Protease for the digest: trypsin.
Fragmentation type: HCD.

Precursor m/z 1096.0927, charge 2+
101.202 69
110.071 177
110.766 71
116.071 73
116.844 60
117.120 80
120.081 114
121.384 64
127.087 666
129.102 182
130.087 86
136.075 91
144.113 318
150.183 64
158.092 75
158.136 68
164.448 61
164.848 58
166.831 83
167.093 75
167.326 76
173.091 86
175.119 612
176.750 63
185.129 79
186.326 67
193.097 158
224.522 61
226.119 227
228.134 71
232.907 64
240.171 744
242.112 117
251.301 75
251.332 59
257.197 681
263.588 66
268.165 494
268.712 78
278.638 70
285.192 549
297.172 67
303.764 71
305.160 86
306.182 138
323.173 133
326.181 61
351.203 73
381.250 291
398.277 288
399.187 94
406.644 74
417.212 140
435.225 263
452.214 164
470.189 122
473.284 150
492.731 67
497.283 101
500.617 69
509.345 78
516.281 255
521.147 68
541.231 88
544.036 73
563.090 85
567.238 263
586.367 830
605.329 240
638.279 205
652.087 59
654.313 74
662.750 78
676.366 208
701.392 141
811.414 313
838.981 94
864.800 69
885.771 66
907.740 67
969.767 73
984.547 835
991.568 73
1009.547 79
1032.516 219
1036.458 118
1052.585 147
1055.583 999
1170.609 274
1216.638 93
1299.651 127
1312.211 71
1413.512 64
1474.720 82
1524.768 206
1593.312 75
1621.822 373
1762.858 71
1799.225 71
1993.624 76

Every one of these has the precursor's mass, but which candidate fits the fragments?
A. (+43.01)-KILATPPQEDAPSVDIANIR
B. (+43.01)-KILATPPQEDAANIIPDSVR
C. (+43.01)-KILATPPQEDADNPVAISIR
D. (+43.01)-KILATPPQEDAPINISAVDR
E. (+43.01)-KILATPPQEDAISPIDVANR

(+43.01)-KILATPPQEDAPSVDIANIR, listed as A.

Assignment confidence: 90%
Close rivals: K(+43.01)ILATPPQEDAPSVDIANIR, probability 10%
Ion assignments, assuming the first: 144.11 -> a_1; 158.09 -> y_1-NH3; 173.09 -> internal AT; 175.12 -> y_1; 185.13 -> internal LA; 226.12 -> internal PQ; 228.13 -> internal NI; 257.20 -> a_2; 268.17 -> b_2-NH3; 285.19 -> b_2; 323.17 -> internal PPQ; 381.25 -> b_3-NH3; 398.28 -> b_3; 399.19 -> internal PSVD; 452.21 -> internal PPQE; 470.19 -> internal PQED; 473.28 -> y_4; 567.24 -> internal PPQED; 586.37 -> y_5; 638.28 -> internal PPQEDA; 701.39 -> y_6; 811.41 -> y_15²⁺; 984.55 -> y_9; 1055.58 -> y_10; 1170.61 -> y_11; 1299.65 -> y_12; 1524.77 -> y_14; 1621.82 -> y_15